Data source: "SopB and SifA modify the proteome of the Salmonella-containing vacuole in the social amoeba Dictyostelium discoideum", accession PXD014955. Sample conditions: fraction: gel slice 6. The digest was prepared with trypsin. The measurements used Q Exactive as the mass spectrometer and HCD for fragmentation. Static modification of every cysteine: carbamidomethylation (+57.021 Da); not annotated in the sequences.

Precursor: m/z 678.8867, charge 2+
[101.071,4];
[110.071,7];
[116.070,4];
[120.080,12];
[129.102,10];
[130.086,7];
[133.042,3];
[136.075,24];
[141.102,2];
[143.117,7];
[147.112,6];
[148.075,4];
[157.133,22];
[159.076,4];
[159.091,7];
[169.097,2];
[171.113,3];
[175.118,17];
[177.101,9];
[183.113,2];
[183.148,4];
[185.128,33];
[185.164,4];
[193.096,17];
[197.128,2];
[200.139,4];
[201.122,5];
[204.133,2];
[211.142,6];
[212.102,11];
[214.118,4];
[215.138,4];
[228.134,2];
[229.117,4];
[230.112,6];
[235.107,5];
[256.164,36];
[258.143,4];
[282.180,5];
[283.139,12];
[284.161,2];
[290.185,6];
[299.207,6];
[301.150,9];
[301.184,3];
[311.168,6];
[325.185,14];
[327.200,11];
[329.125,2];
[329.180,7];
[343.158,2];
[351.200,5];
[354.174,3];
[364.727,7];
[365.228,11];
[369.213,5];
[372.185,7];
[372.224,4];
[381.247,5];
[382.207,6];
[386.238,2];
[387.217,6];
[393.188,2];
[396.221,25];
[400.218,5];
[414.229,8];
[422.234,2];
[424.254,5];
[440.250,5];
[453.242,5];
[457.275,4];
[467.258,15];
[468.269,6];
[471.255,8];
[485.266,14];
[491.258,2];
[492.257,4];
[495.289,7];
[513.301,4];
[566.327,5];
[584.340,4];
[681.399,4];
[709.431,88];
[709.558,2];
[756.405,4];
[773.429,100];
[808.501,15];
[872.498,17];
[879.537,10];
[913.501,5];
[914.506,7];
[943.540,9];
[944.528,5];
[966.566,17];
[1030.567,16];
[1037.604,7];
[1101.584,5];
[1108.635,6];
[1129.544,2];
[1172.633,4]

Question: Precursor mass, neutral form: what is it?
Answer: Take the m/z, subtract 1.00728, multiply what remains by 2, and you get 1355.759 Da.

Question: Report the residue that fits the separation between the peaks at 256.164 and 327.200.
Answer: With a residue mass of 71.037, alanine (A) matches the gap of 71.036.

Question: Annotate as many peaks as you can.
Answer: y1 +R 175.118, y3 +M[Oxidation]A 393.188, y4 +V 492.257, y7 +PAL 773.429, y7^2 387.217, y8 +V 872.498, y9 +A 943.540, y10 +S 1030.567, y12 +AA 1172.633, b2 +AL 185.128, b3 +A 256.164, b4 +A 327.200, b5 +S 414.229, b6 +A 485.266, b7 +V 584.340, b8 +P 681.399, y7-64 709.431, y7-17 756.405, y8-64 808.501, y9-64 879.537, y10-64 966.566, y11-64 1037.604, y12-64 1108.635, b5-18 396.221, b6-18 467.258, b7-18 566.327, a2 157.133, a4 299.207, a5 386.238, a6 457.275, AAS-18 internal 212.102, AAS internal 230.112, SAV internal 258.143, PAL internal 282.180, AASA internal 301.150, ASAV internal 329.180, VPAL internal 381.247

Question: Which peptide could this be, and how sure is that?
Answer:
#1 ALAASAVPALVM[Oxidation]AR (secure, 99%)

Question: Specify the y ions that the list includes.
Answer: y1, y3, y4, y7, y8, y9, y10 and y12.